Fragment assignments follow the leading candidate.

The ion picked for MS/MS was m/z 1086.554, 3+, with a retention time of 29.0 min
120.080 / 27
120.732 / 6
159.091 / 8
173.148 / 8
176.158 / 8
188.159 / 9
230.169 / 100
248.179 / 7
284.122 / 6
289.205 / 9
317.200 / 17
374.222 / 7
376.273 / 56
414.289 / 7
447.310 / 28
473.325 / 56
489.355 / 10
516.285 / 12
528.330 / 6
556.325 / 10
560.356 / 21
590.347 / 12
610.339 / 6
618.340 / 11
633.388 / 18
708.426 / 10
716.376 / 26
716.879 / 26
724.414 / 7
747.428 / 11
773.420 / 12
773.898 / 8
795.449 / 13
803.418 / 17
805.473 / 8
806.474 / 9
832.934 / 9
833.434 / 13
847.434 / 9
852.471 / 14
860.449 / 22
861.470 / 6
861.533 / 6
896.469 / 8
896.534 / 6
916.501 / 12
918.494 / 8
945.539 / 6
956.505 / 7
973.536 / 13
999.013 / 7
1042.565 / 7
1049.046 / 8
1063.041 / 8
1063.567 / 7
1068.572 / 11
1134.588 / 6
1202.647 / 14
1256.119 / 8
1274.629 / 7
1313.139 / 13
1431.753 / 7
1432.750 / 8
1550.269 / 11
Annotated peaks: 120.080 immonium F, 159.091 immonium W, 230.169 whole tag, 289.205 a1, 317.200 b1, 374.222 b2, 376.273 y1, 447.310 y2, 590.347 a4, 610.339 b9²⁺, 618.340 b4, 633.388 y3, 716.376 b11²⁺, 716.879 b11²⁺ 13C, 747.428 y4, 773.898 b12²⁺, 803.418 b6, 847.434 b13²⁺, 861.470 y5, 916.501 b7, 918.494 y6, 999.013 b16²⁺, 1063.041 b17²⁺, 1063.567 b8, 1202.647 b9-NH3, 1256.119 b22²⁺, 1313.139 b23²⁺, 1431.753 b11, 1432.750 b11 13C
Best candidate: [TMT6plex]-SGPFGQIFRPDN[Deamidated]FVFGQSGAGNNWAK[TMT6plex] 70%; or [TMT6plex]-SGPFGQIFRPDNFVFGQSGAGNNWAK[TMT6plex] with an M+1 precursor 20%; or [TMT6plex]-SGPFGQIFRPDNFVFGQ[Deamidated]SGAGNNWAK[TMT6plex] 5%

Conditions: Digested with trypsin. Fragmentation was carried out by HCD.